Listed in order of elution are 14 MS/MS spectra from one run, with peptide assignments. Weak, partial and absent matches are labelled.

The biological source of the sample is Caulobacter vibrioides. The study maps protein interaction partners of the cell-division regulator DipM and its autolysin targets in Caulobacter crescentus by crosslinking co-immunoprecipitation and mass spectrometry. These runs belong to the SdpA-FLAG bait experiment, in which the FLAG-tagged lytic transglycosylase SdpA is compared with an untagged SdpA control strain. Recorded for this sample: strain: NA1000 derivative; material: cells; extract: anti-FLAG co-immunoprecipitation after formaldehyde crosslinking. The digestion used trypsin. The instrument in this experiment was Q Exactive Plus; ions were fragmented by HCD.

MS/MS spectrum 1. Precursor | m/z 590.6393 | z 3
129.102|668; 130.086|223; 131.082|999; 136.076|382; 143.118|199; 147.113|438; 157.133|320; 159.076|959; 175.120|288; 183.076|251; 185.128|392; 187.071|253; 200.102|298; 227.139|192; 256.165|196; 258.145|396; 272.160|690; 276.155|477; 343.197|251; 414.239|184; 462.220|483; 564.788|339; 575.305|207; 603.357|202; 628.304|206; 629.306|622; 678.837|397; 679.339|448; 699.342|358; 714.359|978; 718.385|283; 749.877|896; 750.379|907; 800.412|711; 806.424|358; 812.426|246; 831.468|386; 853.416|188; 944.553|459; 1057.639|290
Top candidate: SALAAVEGRDPQIGEEK, 99%
Modifications: none | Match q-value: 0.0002 | Precursor neutral mass: 1768.896 Da
Assignments:
* 129.102 = y1-H2O
* 130.086 = y1-NH3
* 131.082 = a2
* 147.113 = y1
* 157.133 = int(AL-CO)
* 159.076 = b2
* 185.128 = int(AL)
* 187.071 = int(EG)
* 256.165 = int(ALA)
* 258.145 = y2-H2O
* 272.160 = b3
* 276.155 = y2
* 343.197 = b4
* 414.239 = b5
* 462.220 = y4
* 564.788 = y10(2+)
* 575.305 = y5
* 629.306 = y11(2+)
* 678.837 = y12(2+)
* 679.339 = y12(2+) isotope
* 714.359 = y13(2+)
* 749.877 = y14(2+)
* 750.379 = y14(2+) isotope
* 800.412 = y7
* 806.424 = y15(2+)

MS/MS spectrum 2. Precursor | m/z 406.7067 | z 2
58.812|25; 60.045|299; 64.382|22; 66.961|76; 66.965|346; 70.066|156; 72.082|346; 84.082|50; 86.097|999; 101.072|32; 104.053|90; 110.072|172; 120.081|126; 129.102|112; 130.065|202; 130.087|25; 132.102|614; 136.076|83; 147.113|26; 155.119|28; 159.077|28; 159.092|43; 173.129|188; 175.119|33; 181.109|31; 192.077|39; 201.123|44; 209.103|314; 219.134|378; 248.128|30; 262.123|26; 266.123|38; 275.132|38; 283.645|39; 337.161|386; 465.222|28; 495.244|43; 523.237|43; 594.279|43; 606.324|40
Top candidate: AHQWASL, 95%
Modifications: none | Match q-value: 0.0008 | Precursor neutral mass: 811.399 Da
Assignments:
* 60.045 = immonium S
* 86.097 = immonium L/I
* 101.072 = immonium Q
* 110.072 = immonium H
* 132.102 = y1
* 159.077 = int(AS)
* 159.092 = immonium W
* 181.109 = a2
* 201.123 = y2-H2O
* 209.103 = b2
* 219.134 = y2
* 262.123 = b4(2+)
* 266.123 = int(HQ)
* 337.161 = b3
* 495.244 = a4
* 523.237 = b4
* 594.279 = b5

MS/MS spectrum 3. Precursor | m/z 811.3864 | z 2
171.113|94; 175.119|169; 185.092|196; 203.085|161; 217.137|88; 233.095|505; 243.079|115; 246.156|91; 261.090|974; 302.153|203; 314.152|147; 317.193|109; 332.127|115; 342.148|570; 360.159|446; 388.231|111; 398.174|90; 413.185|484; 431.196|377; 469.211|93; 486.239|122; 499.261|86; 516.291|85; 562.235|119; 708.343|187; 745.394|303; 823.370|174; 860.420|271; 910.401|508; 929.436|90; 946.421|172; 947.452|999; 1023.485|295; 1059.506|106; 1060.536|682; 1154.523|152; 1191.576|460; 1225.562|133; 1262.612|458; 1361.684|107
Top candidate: EMVAMLSDTQQAAAR, 75%
Precursor neutral mass: 1620.758 Da
Assignments:
* 171.113 = int(VA)
* 175.119 = y1
* 203.085 = int(AM)
* 233.095 = a2
* 243.079 = b2-H2O
* 246.156 = y2
* 261.090 = b2
* 302.153 = int(MVA)
* 317.193 = y3
* 342.148 = b3-H2O
* 360.159 = b3
* 388.231 = y4
* 413.185 = b4-H2O
* 431.196 = b4
* 499.261 = y5-NH3
* 516.291 = y5
* 562.235 = b5
* 745.394 = y7
* 860.420 = y8
* 929.436 = y9-H2O
* 947.452 = y9
* 1060.536 = y10
* 1191.576 = y11
* 1262.612 = y12
* 1361.684 = y13

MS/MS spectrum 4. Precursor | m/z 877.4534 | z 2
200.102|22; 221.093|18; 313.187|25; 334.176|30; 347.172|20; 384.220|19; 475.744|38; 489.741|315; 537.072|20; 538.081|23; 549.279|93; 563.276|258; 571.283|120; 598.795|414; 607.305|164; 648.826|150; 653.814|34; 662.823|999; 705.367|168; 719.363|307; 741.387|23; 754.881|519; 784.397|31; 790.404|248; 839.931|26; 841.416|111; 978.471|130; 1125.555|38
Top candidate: LRDADAAAGHFAQIAAVG, 99%
Modifications: none | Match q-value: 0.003 | Precursor neutral mass: 1752.892 Da
Assignments:
* 200.102 = int(AQ)
* 313.187 = int(AQI)
* 347.172 = int(FAQ)
* 489.741 = b10(2+)
* 563.276 = b11(2+)
* 571.283 = b5
* 598.795 = b12(2+)
* 653.814 = b13-H2O(2+)
* 662.823 = b13(2+)
* 719.363 = b14(2+)
* 754.881 = b15(2+)
* 784.397 = b8
* 790.404 = b16(2+)
* 839.931 = b17(2+)
* 841.416 = b9
* 978.471 = b10
* 1125.555 = b11

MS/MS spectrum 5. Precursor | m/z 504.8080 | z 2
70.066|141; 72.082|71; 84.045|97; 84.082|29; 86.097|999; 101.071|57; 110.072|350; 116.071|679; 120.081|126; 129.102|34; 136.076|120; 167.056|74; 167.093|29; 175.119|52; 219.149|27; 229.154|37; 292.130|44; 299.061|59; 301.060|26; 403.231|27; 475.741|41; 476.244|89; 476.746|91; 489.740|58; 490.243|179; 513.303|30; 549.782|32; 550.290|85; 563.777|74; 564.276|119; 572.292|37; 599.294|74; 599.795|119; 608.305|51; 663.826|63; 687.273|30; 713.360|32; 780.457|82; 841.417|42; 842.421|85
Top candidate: VDVKAPGIIP, 35%
Precursor neutral mass: 1007.601 Da
Assignments:
* 70.066 = immonium P
* 72.082 = immonium V
* 84.082 = immonium K-NH3
* 86.097 = immonium L/I
* 116.071 = y1
* 229.154 = y2
* 513.303 = b5
* 780.457 = b8

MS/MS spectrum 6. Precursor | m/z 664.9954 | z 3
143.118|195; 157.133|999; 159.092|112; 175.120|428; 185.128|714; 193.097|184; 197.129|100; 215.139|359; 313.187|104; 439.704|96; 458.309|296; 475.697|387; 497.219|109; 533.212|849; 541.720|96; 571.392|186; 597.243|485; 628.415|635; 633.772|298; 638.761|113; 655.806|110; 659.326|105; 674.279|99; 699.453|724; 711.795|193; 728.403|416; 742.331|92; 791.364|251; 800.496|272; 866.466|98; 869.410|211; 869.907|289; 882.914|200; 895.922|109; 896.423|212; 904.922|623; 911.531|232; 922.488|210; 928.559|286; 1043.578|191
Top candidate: ALAGVVGDNDDQTAGIAIVR and a calcium ion in place of two protons (+37.947 Da), position not fixed by the fragments, 90%
Precursor neutral mass: 1991.964 Da
Assignments:
* 157.133 = a2
* 175.120 = y1
* 185.128 = b2
* 313.187 = b4
* 458.309 = y4
* 571.392 = y5
* 628.415 = y6
* 655.806 = y12(2+)
* 659.326 = p-NH3(3+)
* 699.453 = y7
* 791.364 = y15(2+)
* 800.496 = y8
* 869.410 = y17(2+)
* 869.907 = y17(2+) isotope
* 895.922 = y18-H2O(2+)
* 896.423 = y18-NH3(2+)
* 904.922 = y18(2+)
* 911.531 = y9-NH3
* 928.559 = y9
* 1043.578 = y10

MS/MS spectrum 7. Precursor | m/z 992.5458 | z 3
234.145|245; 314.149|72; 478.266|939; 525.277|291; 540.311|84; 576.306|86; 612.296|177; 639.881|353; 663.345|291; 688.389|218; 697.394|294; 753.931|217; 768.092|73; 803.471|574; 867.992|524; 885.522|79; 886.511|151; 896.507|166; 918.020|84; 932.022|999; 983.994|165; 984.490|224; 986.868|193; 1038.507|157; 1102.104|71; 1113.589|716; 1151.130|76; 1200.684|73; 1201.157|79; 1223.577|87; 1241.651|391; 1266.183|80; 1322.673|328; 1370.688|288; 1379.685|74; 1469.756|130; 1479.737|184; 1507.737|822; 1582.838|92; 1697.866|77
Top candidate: GVRPDLGLK[Methyl]EAKDLVEGAPQNVVENVSK, 20%; GVRPDLGLKE[Methyl]AKDLVEGAPQNVVENVSK, 10%; GVRPDLGLKEAK[Methyl]DLVEGAPQNVVENVSK, 5%
Same sequence; the site is what is uncertain.
Precursor neutral mass: 2974.616 Da
Assignments (first sequence):
* 234.145 = y2
* 525.277 = b5
* 540.311 = b10(2+)
* 576.306 = y5
* 639.881 = b12(2+)
* 688.389 = b13-H2O(2+)
* 697.394 = b13(2+)
* 753.931 = b14(2+)
* 803.471 = b15(2+)
* 867.992 = b16(2+)
* 896.507 = b17(2+)
* 932.022 = b18(2+)
* 986.868 = p-NH3(3+)
* 1113.589 = y10
* 1151.130 = b22(2+)
* 1241.651 = y12
* 1370.688 = y13
* 1469.756 = y14
* 1582.838 = y15
* 1697.866 = y16

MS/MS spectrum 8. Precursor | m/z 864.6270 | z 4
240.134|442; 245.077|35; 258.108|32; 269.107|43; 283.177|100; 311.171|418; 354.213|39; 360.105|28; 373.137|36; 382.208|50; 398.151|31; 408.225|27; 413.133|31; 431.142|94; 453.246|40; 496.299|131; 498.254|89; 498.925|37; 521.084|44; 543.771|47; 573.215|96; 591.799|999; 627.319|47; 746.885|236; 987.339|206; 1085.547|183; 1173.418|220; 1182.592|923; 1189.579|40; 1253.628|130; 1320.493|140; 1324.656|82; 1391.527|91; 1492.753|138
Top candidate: MHETDEEDWFAEDDAAAPAAAPPTEFDHIAR, 90%
Modifications: none | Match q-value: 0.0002 | Precursor neutral mass: 3454.479 Da
Assignments:
* 240.134 = int(AAP)
* 245.077 = int(DE)
* 258.108 = int(DAA)
* 269.107 = b2
* 311.171 = int(AAAP)
* 360.105 = int(EDD)
* 373.137 = int(DDAA)
* 398.151 = b3
* 408.225 = int(PAAAP)
* 431.142 = int(AEDD)
* 496.299 = y4
* 498.254 = y14(3+)
* 591.799 = y10(2+)
* 627.319 = y11(2+)
* 746.885 = y14(2+)
* 987.339 = b8
* 1085.547 = y9
* 1173.418 = b9
* 1182.592 = y10
* 1253.628 = y11
* 1320.493 = b10
* 1324.656 = y12
* 1391.527 = b11
* 1492.753 = y14

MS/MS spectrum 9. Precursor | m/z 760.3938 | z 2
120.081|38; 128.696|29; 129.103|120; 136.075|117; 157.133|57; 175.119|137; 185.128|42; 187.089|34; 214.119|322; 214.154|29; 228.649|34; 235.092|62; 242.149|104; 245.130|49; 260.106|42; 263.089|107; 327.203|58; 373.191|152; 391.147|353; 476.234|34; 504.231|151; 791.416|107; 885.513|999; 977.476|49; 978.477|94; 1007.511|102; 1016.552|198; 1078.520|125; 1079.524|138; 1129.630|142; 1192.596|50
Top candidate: MMQLMPATASLVAR, 90%
Modifications: none | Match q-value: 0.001 | Precursor neutral mass: 1518.773 Da
Assignments:
* 175.119 = y1
* 214.154 = int(QL-CO)
* 235.092 = a2
* 242.149 = int(QL)
* 245.130 = int(LM)
* 260.106 = int(MQ)
* 263.089 = b2
* 373.191 = int(MQL)
* 391.147 = b3
* 476.234 = a4
* 504.231 = b4
* 885.513 = y9
* 1016.552 = y10
* 1129.630 = y11

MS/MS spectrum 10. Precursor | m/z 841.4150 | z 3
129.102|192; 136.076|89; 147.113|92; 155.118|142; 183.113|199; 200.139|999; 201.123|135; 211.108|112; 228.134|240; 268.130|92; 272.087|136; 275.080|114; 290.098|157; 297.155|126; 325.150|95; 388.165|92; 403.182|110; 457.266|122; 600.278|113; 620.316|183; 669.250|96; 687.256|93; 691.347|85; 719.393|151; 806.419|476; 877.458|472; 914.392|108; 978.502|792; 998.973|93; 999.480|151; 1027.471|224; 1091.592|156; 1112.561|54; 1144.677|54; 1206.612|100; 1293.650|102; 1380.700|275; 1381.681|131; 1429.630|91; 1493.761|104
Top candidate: LC[Carbamidomethyl]NIPC[Carbamidomethyl]SALLSSDITASVNC[Carbamidomethyl]AKK, 90%; LNC[Carbamidomethyl]IPC[Carbamidomethyl]SALLSSDITASVNC[Carbamidomethyl]AKK, 10%
Two adjacent residues could be the other way round.
Modifications: carbamidomethylation on C2, carbamidomethylation on C6 and carbamidomethylation on C20 | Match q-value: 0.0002 | Precursor neutral mass: 2521.223 Da
Assignments (first sequence):
* 129.102 = y1-H2O
* 147.113 = y1
* 183.113 = int(LS-H2O)
* 200.139 = int(AK)
* 201.123 = int(LS)
* 228.134 = int(NI)
* 272.087 = int(SSD-H2O)
* 275.080 = int(C[Carbamidomethyl]N)
* 290.098 = int(SSD)
* 388.165 = b3
* 403.182 = int(LSSD)
* 620.316 = y5
* 719.393 = y6
* 806.419 = y7
* 877.458 = y8
* 978.502 = y9
* 1091.592 = y10
* 1206.612 = y11
* 1293.650 = y12
* 1493.761 = y14

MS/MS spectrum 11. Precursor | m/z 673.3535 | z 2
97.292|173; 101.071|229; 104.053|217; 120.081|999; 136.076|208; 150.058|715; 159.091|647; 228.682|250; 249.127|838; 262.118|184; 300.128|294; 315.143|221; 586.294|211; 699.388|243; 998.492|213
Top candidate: TAWQVLGNQVVM, 90%
Modifications: none | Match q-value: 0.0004 | Precursor neutral mass: 1344.692 Da
Assignments:
* 101.071 = immonium Q
* 104.053 = immonium M
* 150.058 = y1
* 159.091 = immonium W
* 249.127 = y2
* 300.128 = int(GNQ)
* 315.143 = int(WQ)
* 586.294 = b5
* 699.388 = b6
* 998.492 = b9

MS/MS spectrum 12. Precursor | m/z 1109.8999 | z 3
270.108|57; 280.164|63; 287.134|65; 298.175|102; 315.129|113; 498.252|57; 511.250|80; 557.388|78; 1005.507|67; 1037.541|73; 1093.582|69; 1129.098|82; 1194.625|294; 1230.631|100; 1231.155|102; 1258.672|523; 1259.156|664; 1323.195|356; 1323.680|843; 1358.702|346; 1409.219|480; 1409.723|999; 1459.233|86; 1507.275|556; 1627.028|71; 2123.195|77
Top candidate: GGAEPVTAEGAMALASAYQAIGQNPQATDLIRR, 90%
Modifications: none | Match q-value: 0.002 | Precursor neutral mass: 3326.678 Da
Assignments:
* 280.164 = int(PVT-H2O)
* 287.134 = a4
* 298.175 = int(PVT)
* 315.129 = b4
* 498.252 = int(PVTAE)
* 511.250 = b6
* 557.388 = y4
* 1093.582 = y20(2+)
* 1129.098 = y21(2+)
* 1194.625 = y22(2+)
* 1258.672 = y24(2+)
* 1323.195 = y25(2+)
* 1358.702 = y26(2+)
* 1409.219 = y27(2+)
* 1409.723 = y27(2+) isotope
* 1507.275 = y29(2+)

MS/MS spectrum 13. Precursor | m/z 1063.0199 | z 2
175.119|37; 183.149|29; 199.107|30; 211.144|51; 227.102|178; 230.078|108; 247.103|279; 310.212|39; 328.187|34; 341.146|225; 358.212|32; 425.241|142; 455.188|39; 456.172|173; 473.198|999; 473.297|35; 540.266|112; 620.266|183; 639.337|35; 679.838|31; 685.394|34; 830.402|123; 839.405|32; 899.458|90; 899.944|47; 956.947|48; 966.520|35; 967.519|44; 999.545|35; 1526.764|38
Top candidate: IVDPLVDDVAEEPLFPENN, 90%
Modifications: none | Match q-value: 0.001 | Precursor neutral mass: 2124.025 Da
Assignments:
* 183.149 = int(PL-CO)
* 199.107 = int(EP-CO)
* 211.144 = int(PL)
* 227.102 = int(EP)
* 230.078 = y2-NH3
* 247.103 = y2
* 310.212 = int(PLV)
* 328.187 = b3
* 341.146 = int(PEN)
* 358.212 = int(PLF)
* 425.241 = b4
* 455.188 = y4-H2O
* 456.172 = y4-NH3
* 473.198 = y4
* 540.266 = int(PLVDD)
* 620.266 = y5
* 639.337 = int(PLVDDV)
* 830.402 = y7
* 966.520 = b9

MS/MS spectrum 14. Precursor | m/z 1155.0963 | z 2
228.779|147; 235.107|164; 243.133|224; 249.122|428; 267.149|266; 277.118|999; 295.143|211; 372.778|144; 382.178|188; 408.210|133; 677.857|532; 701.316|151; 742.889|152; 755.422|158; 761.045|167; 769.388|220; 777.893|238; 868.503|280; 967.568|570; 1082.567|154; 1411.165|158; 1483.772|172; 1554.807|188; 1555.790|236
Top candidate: KIAQWQLVDSNAEALSFFEL, 90%
Modifications: none | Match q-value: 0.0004 | Precursor neutral mass: 2308.178 Da
Assignments:
* 235.107 = int(SF)
* 243.133 = y2-H2O
* 249.122 = int(FE-CO)
* 267.149 = int(FF-CO)
* 277.118 = int(FE)
* 295.143 = int(FF)
* 382.178 = int(SFF)
* 408.210 = y3
* 677.857 = b12(2+)
* 755.422 = b6
* 769.388 = b14-NH3(2+)
* 777.893 = b14(2+)
* 868.503 = b7
* 967.568 = b8
* 1483.772 = b13
* 1554.807 = b14